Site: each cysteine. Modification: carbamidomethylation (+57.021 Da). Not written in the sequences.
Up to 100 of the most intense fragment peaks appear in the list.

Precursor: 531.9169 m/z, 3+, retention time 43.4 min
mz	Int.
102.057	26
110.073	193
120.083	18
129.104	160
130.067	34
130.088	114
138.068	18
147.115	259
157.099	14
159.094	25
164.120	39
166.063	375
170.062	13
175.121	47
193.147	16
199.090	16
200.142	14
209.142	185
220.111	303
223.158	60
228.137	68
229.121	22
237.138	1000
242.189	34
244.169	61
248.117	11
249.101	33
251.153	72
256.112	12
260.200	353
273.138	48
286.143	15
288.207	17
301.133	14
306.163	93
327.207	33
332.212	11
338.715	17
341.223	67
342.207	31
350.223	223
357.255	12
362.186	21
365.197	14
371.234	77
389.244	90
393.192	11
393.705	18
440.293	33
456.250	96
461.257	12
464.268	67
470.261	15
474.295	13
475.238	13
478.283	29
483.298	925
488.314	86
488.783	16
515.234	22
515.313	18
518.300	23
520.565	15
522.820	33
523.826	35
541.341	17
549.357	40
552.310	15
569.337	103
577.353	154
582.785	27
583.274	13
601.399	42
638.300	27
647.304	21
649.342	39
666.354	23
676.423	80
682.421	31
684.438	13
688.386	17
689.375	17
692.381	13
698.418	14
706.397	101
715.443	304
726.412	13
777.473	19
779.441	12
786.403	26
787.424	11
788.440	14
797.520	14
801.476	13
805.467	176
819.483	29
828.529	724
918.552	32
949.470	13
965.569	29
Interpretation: NWESQYHMTLER
Match probability: 90%
Formula: C69H100N20O22S
Matched intensity: 7%
Stretches of unproven order: N1-W2, S4-Q5, T9-E11
Fragment assignments: 102.057 (imm E) | 110.073 (imm H) | 159.094 (imm W) | 175.121 (y1) | 273.138 (a2) | 301.133 (b2) | 393.705 (y6²⁺) | 475.238 (y7²⁺) | 518.300 (y4) | 582.785 (y9²⁺) | 638.300 (y10-H2O²⁺) | 647.304 (y10²⁺) | 649.342 (y5) | 786.403 (y6) | 949.470 (y7)
Another precursor seems to contribute: VHINIVEIK [z=2] - 147.115 (y1) | 237.138 (b2) | 260.200 (y2) | 350.223 (b3) | 389.244 (y3) | 464.268 (b4) | 488.314 (y4) | 577.353 (b5) | 601.399 (y5) | 676.423 (b6) | 715.443 (y6) | 805.467 (b7) | 828.529 (y7) | 918.552 (b8)

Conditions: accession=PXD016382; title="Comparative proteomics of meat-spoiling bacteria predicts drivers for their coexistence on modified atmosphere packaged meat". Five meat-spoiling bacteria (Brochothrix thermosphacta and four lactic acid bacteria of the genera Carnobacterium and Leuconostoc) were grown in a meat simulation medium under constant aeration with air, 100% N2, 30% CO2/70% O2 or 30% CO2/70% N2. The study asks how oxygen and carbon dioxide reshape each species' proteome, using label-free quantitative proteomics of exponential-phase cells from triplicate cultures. Sample details: material: bacterial cells; medium: meat simulation medium; time: exponential growth phase. The protease used was trypsin. Fragmentation: HCD; instrument: Q Exactive HF-X.